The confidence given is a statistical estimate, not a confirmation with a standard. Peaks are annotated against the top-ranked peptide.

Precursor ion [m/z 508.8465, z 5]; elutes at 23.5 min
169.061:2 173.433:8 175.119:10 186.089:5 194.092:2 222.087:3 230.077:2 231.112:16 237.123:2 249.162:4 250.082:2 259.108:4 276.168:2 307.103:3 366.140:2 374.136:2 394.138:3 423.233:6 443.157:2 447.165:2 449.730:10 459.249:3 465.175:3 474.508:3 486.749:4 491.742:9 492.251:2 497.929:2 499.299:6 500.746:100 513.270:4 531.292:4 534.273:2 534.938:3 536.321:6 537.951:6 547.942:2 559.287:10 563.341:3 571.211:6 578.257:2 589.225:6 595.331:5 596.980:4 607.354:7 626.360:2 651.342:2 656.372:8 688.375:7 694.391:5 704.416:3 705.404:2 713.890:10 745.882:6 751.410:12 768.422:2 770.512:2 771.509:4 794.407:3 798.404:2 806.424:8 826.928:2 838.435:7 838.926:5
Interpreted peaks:
  175.119 y1 +R
  768.422 y6
  531.292 y8 2+ +HR
  595.331 y9 2+ +K
  688.375 y11 2+ +GE
  459.249 y11 3+
  745.882 y12 2+ +D
  838.435 y14 2+ +GQ
  559.287 y14 3+
  596.980 y15 3+ +I
  651.342 y16 3+ +Y
  259.108 b2 +[-17.0265]-QF
  374.136 b3 +D
  589.225 b5 +NT
  704.416 y6-CH4SO
  563.341 y9-CH4SO 2+
  656.372 y11-CH4SO 2+
  713.890 y12-CH4SO 2+
  806.424 y14-CH4SO 2+
  571.211 b5-H2O
  231.112 a2
Possible peptides:
* [-17.0265]-QFDNTYIGQDGEKHRPVM[+15.9949]IHR (99%)
Modifications: cyclisation to pyroglutamate on the N-terminus and oxidation on M18 | Elemental formula: C110H166N34O34S | Explained intensity: 33% | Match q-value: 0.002 | Precursor neutral mass: 2539.196 Da

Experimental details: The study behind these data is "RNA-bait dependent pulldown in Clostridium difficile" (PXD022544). The sample comes from Clostridioides difficile 630. Sample conditions: strain: 630; material: cell lysate; extract: RNA-bait pull-down eluate (streptavidin beads). Proteins were digested with trypsin. Note that the data were acquired on Orbitrap Fusion with HCD fragmentation.